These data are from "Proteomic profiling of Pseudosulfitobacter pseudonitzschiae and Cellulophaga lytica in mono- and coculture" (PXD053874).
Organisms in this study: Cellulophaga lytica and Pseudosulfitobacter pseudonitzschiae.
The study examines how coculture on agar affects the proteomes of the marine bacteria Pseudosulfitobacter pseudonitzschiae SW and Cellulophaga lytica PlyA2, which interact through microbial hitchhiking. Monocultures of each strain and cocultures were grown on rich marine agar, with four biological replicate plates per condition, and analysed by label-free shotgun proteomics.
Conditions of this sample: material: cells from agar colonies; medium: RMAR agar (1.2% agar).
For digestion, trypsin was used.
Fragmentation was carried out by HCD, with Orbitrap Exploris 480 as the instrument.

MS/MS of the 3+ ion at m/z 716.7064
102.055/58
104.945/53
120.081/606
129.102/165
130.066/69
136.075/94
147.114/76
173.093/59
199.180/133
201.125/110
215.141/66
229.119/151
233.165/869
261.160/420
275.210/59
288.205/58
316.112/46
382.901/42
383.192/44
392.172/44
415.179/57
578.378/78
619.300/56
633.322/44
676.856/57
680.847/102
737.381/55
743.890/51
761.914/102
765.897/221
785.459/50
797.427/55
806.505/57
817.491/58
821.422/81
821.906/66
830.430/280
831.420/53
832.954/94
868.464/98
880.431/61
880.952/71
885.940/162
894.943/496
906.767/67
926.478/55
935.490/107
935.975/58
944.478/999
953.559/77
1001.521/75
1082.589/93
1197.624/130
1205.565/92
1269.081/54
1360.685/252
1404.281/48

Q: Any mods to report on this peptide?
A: No reportable modification.

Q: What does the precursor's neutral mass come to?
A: The neutral mass is 2147.097 Da, from (m/z − 1.00728) × 3.

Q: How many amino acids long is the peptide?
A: 17 residues long.

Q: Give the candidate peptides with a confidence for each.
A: FIVEEGIYDEFLDRFKK - almost certain

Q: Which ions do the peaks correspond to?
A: 102.055 = imm(E); 120.081 = imm(F); 129.102 = y_1-H2O; 136.075 = imm(Y); 147.114 = y_1; 201.125 = int VE-CO; 229.119 = int VE; 233.165 = a_2; 261.160 = b_2; 275.210 = y_2; 316.112 = int EEG; 415.179 = int VEEG; 578.378 = y_4; 680.847 = y_10^2+; 737.381 = y_11^2+; 765.897 = y_12^2+; 821.422 = y_13-H2O^2+; 821.906 = y_13-NH3^2+; 830.430 = y_13^2+; 885.940 = y_14-H2O^2+; 894.943 = y_14^2+; 935.490 = y_15-H2O^2+; 935.975 = y_15-NH3^2+; 944.478 = y_15^2+; 953.559 = y_7; 1001.521 = b_16^2+; 1082.589 = y_8; 1197.624 = y_9; 1360.685 = y_10

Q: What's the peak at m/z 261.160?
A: That's b_2 at m/z 261.160, in other words the first 2 residues (FI), charge 1+.

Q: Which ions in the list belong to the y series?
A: y1, y2, y4, y7, y8, y9, y10, y11, y12, y13, y14 and y15.